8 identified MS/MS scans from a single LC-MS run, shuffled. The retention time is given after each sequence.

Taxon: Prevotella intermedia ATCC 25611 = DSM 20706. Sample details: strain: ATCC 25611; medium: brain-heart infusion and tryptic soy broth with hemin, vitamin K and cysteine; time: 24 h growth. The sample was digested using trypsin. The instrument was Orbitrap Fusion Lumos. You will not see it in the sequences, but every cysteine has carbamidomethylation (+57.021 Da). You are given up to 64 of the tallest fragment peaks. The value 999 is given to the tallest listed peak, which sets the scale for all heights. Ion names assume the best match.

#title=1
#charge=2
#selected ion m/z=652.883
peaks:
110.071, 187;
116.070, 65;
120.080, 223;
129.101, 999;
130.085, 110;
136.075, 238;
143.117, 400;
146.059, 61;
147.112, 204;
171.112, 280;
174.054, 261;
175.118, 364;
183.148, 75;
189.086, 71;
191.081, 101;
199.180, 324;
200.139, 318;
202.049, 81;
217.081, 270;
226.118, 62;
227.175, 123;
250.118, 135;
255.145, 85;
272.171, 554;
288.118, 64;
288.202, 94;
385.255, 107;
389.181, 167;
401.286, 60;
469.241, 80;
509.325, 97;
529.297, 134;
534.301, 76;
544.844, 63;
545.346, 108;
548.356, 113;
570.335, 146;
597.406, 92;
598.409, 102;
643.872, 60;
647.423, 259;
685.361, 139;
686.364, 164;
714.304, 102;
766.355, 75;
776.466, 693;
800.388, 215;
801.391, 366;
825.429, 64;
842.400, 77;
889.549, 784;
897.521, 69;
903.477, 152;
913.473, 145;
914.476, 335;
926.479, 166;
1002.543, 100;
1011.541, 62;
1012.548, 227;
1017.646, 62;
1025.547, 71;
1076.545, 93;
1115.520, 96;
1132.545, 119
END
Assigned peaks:
- 175.118: y1 +R
- 288.202: y2 +L
- 401.286: y3 +L
- 548.356: y4 +F
- 647.423: y5 +V
- 776.466: y6 +E
- 889.549: y7 +I
- 1017.646: y8 +K
- 509.325: y8^2
- 544.844: y9^2 +A
- 217.081: b2 +TD
- 288.118: b3 +A
- 529.297: b5 +KI
- 189.086: a2
- 643.872: prec-H2O^2
- 120.080: imm F
Peptide matches: {"TDAKIEVFLLR": "99%"}
RT (min): 41.4

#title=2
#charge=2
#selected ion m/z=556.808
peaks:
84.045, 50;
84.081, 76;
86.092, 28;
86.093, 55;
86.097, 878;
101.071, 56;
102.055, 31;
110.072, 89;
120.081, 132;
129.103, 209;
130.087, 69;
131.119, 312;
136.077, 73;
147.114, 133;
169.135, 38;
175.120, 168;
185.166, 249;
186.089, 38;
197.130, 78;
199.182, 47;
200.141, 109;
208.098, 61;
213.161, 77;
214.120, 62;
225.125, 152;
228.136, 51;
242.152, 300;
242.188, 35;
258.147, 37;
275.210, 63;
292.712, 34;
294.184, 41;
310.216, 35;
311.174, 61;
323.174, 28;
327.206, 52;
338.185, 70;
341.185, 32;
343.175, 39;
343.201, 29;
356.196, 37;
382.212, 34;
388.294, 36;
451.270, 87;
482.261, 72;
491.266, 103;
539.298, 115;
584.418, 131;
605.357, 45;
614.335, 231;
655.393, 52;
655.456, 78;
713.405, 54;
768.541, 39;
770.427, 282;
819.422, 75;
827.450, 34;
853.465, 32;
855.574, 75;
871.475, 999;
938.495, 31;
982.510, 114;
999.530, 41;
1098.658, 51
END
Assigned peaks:
- 175.120: y1 +R
- 338.185: y2 +Y
- 451.270: y3 +L
- 614.335: y4 +Y
- 713.405: y5 +V
- 770.427: y6 +G
- 871.475: y7 +T
- 999.530: y8 +Q
- 242.152: b2 +LQ
- 343.201: b3 +T
- 853.465: y7-H2O
- 982.510: y8-NH3
- 491.266: y8-H2O^2
- 225.125: b2-NH3
- 382.212: b4-H2O
- 482.261: b5-NH3
- 258.147: int. TGV
- 84.045: imm Q-NH3
- 86.097: imm L/I
- 101.071: imm Q
- 136.077: imm Y
Peptide matches: {"LQTGVYLYR": "99%"}
Probably mixed in: IVNIQNESLAPVIKK [z=3] - y1 147.114, b2 213.161, y2 275.210, b3 327.206, y3 388.294, y5 584.418, y6 655.456, y7 768.541, y8 855.574, y10 1098.658
RT (min): 34.2

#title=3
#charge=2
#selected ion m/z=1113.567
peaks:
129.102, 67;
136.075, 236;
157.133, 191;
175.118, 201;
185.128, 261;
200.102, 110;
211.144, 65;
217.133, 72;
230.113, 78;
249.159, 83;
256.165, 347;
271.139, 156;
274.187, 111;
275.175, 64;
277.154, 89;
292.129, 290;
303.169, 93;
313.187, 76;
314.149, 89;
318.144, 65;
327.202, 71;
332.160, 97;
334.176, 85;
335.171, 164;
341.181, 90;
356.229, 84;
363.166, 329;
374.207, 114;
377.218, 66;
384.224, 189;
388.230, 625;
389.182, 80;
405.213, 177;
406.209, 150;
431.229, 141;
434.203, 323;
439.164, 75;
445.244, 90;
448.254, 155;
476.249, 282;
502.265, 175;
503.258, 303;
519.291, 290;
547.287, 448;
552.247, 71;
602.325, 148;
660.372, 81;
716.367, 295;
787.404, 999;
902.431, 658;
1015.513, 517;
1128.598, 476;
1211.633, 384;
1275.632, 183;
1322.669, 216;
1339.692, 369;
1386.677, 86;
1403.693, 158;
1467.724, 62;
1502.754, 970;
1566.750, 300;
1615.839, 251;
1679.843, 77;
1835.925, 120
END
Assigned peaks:
- 175.118: y1 +R
- 274.187: y2 +V
- 388.230: y3 +N
- 503.258: y4 +D
- 602.325: y5 +V
- 716.367: y6 +N
- 787.404: y7 +A
- 902.431: y8 +D
- 1015.513: y9 +L
- 1128.598: y10 +L
- 1275.632: y11 +M[Oxidation]
- 1403.693: y12 +Q
- 1566.750: y13 +Y
- 1679.843: y14 +I
- 185.128: b2 +AI
- 256.165: b3 +A
- 327.202: b4 +A
- 384.224: b5 +G
- 547.287: b6 +Y
- 660.372: b7 +I
- 1211.633: y11-CH4SO
- 1339.692: y12-CH4SO
- 1386.677: y12-NH3
- 1502.754: y13-CH4SO
- 1615.839: y14-CH4SO
- 1835.925: y16-CH4SO
- 157.133: a2
- 356.229: a5
- 519.291: a6
- 200.102: int. AAG
- 249.159: int. YI-CO
- 277.154: int. YI
- 292.129: int. YQ
- 313.187: int. IAAG
- 334.176: int. GYI
- 363.166: int. AAGY
- 389.182: int. QM[Oxidation]L
- 405.213: int. IYQ
- 439.164: int. YQM[Oxidation]
- 502.265: int. QM[Oxidation]LL
- 552.247: int. IYQM[Oxidation]
- 136.075: imm Y
Peptide matches: {"AIAAGYIYQM[Oxidation]LLDANVDNVR": "99%"}
RT (min): 52.3

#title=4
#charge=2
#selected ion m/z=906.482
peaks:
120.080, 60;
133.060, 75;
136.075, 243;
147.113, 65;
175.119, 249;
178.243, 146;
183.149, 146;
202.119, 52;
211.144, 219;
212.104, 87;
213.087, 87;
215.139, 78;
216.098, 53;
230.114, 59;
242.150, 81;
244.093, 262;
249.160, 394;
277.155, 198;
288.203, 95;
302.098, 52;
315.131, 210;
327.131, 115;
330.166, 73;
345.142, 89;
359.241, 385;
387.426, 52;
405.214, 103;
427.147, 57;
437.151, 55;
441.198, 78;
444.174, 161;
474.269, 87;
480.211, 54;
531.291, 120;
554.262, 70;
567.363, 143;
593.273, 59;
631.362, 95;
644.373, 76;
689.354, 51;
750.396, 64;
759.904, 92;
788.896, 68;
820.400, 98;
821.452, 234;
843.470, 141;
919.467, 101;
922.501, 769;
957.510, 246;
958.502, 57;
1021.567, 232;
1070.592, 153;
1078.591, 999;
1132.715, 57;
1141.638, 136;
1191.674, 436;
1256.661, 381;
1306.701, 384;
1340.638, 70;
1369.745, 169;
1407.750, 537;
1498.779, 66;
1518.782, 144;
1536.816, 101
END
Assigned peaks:
- 175.119: y1 +R
- 288.203: y2 +I
- 359.241: y3 +A
- 474.269: y4 +D
- 821.452: y7 +SLF
- 922.501: y8 +T
- 1021.567: y9 +V
- 1078.591: y10 +G
- 1191.674: y11 +L
- 1306.701: y12 +D
- 1407.750: y13 +T
- 277.155: b2 +YL
- 405.214: b3 +Q
- 1518.782: y14-NH3
- 249.160: a2
- 202.119: int. QT-CO
- 212.104: int. QT-H2O
- 230.114: int. QT
- 242.150: int. LQ
- 327.131: int. QTD-H2O
- 330.166: int. TDL
- 345.142: int. QTD
- 120.080: imm F
- 136.075: imm Y
Peptide matches: {"YLQTDLGVTSLFDAIR": "99%"}
Probably mixed in: DQAEIDALNAQINELR [z=2] - b2 244.093, b3 315.131, b4 444.174, y4 531.291, y5 644.373, y7 843.470, y8 957.510, y9 1070.592, y10 1141.638, y11 1256.661, y12 1369.745, y13 1498.779
RT (min): 56.1

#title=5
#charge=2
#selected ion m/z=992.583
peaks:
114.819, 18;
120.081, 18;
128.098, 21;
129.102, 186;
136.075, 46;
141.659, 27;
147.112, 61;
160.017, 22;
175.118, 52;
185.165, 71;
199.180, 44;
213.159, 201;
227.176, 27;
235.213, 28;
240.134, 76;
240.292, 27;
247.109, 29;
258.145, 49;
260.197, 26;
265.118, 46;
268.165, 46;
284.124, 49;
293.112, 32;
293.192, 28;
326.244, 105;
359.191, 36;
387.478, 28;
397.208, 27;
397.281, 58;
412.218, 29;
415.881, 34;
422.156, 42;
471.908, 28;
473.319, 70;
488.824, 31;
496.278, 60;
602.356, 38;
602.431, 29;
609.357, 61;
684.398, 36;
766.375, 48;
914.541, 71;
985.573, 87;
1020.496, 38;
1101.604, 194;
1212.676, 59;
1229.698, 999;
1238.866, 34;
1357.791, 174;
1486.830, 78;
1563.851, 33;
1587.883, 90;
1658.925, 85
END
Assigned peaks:
- 147.112: y1 +K
- 473.319: y4 +GIR
- 602.356: y5 +E
- 914.541: y9
- 985.573: y10 +A
- 1229.698: y12 +PF
- 1357.791: y13 +K
- 1486.830: y14 +E
- 1587.883: y15 +T
- 1658.925: y16 +A
- 213.159: b2 +VL
- 326.244: b3 +I
- 397.281: b4 +A
- 129.102: y1-H2O
- 684.398: y6-NH3
- 609.357: b6-H2O
- 185.165: a2
- 199.180: int. LI-CO
- 227.176: int. LI
- 240.134: int. EK-H2O
- 258.145: int. EK
- 359.191: int. TEK
- 120.081: imm F
Peptide matches: {"VLIATEKPFAAAAVEGIRK": "99%"}
RT (min): 35.5

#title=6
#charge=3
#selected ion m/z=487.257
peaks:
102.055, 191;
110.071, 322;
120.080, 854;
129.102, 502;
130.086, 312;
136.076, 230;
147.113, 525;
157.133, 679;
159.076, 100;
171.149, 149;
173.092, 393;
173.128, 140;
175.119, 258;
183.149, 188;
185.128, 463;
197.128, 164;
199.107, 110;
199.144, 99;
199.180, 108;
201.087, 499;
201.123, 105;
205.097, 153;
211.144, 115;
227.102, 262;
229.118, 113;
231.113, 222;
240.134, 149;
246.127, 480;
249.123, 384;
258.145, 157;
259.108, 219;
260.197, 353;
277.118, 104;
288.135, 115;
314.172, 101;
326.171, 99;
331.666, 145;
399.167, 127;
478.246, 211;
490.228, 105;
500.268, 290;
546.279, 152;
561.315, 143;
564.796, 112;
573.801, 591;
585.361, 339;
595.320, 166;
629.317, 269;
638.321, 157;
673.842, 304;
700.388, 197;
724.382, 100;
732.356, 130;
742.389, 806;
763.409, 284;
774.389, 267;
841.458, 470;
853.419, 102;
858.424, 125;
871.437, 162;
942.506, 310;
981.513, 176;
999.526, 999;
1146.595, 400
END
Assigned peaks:
- 147.113: y1 +K
- 595.320: y4 +RYE
- 742.389: y5 +F
- 841.458: y6 +V
- 942.506: y7 +T
- 999.526: y8 +G
- 500.268: y8^2
- 1146.595: y9 +F
- 573.801: y9^2
- 638.321: y10^2 +E
- 673.842: y11^2 +A
- 185.128: b2 +IA
- 314.172: b3 +E
- 129.102: y1-H2O
- 130.086: y1-NH3
- 258.145: y2-H2O
- 724.382: y5-H2O
- 981.513: y8-H2O
- 564.796: y9-H2O^2
- 629.317: y10-H2O^2
- 157.133: a2
- 159.076: int. GT
- 173.092: int. AE-CO
- 173.128: int. TV-CO
- 201.087: int. AE
- 201.123: int. TV
- 205.097: int. FG
- 249.123: int. EF-CO
- 259.108: int. EF-H2O
- 277.118: int. EF
- 102.055: imm E
- 120.080: imm F
- 136.076: imm Y
Peptide matches: {"IAEFGTVFRYEK": "99%"}
RT (min): 36.3

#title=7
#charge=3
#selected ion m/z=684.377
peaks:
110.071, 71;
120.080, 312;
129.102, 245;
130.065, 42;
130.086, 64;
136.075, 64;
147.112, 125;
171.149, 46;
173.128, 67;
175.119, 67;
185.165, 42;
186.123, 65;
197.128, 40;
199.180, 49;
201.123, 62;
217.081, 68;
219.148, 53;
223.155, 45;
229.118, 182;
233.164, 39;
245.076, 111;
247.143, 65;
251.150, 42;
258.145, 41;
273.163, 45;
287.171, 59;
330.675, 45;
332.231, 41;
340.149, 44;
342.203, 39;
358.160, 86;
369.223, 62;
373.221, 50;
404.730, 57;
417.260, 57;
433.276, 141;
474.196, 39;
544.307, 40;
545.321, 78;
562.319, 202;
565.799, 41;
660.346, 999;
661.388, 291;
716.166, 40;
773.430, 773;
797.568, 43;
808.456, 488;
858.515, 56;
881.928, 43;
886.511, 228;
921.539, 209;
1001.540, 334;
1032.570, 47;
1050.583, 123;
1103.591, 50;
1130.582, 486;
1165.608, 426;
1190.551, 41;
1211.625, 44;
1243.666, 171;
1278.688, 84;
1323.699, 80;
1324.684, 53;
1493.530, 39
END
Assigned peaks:
- 147.112: y1 +K
- 332.231: y3 +GK
- 433.276: y4 +T
- 562.319: y5 +E
- 661.388: y6 +V
- 808.456: y7 +F
- 404.730: y7^2
- 921.539: y8 +L
- 1050.583: y9 +E
- 1165.608: y10 +D
- 1278.688: y11 +I
- 417.260: b3 +RLF
- 545.321: b4 +Q
- 273.163: b4^2
- 660.346: b5 +D
- 330.675: b5^2
- 773.430: b6 +I
- 886.511: b7 +I
- 1001.540: b8 +D
- 1130.582: b9 +E
- 565.799: b9^2
- 1243.666: b10 +L
- 129.102: y1-H2O
- 130.086: y1-NH3
- 544.307: y5-H2O
- 1032.570: y9-H2O
- 858.515: a7
- 186.123: int. GK
- 201.123: int. DI-CO
- 217.081: int. DE-CO
- 219.148: int. FV-CO
- 229.118: int. DI
- 245.076: int. DE
- 247.143: int. FV
- 287.171: int. TGK
- 340.149: int. IDE-H2O
- 342.203: int. DII
- 358.160: int. IDE
- 120.080: imm F
Peptide matches: {"RLFQDIIDELFVETGKK": "99%"}
RT (min): 52.7

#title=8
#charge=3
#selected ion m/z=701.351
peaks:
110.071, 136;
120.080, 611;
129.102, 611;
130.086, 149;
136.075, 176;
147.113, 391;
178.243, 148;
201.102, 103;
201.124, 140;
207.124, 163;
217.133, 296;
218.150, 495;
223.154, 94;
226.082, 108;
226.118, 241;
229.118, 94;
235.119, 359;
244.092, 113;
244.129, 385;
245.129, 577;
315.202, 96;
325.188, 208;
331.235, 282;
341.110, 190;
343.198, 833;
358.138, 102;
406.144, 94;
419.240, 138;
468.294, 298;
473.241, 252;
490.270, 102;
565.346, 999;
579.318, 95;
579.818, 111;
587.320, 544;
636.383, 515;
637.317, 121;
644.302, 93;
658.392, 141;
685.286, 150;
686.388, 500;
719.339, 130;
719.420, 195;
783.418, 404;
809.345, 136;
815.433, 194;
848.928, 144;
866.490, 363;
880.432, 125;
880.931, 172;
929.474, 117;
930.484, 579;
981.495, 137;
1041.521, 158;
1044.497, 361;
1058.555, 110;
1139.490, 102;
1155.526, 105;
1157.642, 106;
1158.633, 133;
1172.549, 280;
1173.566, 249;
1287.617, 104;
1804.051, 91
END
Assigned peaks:
- 147.113: y1 +K
- 218.150: y2 +A
- 331.235: y3 +I
- 468.294: y4 +H
- 565.346: y5 +P
- 636.383: y6 +A
- 783.418: y7 +M[Oxidation]
- 930.484: y8 +F
- 1058.555: y9 +Q
- 1173.566: y10 +D
- 1287.617: y11 +N
- 880.432: y15^2
- 244.129: b2 +KD
- 343.198: b3 +V
- 587.320: b5 +PF
- 686.388: b6 +V
- 815.433: b7 +E
- 929.474: b8 +N
- 1044.497: b9 +D
- 1172.549: b10 +Q
- 129.102: y1-H2O
- 130.086: y1-NH3
- 201.124: y2-NH3
- 719.420: y7-CH4SO
- 866.490: y8-CH4SO
- 1041.521: y9-NH3
- 226.118: b2-H2O
- 325.188: b3-H2O
- 1155.526: b10-NH3
- 315.202: a3
- 658.392: a6
- 207.124: int. PH-CO
- 217.133: int. PF-CO
- 226.082: int. EN-H2O
- 229.118: int. VE
- 235.119: int. PH
- 244.092: int. EN
- 245.129: int. PF
- 358.138: int. NDQ
- 419.240: int. APHI
- 473.241: int. PFVE
- 110.071: imm H
- 120.080: imm F
- 880.931: y15^2+i
Peptide matches: {"KDVPFVENDQFM[Oxidation]APHIAK": "99%"}
RT (min): 34.2